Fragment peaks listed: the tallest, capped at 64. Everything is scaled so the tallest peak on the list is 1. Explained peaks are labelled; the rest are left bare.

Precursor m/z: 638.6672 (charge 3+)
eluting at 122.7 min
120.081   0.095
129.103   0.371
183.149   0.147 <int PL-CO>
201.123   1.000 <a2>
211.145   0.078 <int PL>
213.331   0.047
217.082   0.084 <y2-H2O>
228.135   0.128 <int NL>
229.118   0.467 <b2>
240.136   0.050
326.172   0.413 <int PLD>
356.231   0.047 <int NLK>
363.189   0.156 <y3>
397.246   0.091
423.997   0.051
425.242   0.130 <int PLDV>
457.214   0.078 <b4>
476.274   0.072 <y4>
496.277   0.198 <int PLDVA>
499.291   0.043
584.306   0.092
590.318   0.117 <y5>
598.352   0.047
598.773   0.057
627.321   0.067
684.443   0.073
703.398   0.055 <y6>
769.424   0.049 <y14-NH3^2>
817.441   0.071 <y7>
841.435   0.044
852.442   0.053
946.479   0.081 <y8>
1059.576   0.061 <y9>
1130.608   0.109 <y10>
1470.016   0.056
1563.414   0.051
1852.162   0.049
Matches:
* DIMPLDVALENLNLKES (prob. 99%)
Modifications: none; Explained intensity: 73%; Bonds covered: 10 of 16; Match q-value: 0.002; Measured neutral mass: 1912.980 Da

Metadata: Digestion enzyme: Asp-N. Note that the data were acquired on Orbitrap Exploris 480 with HCD fragmentation.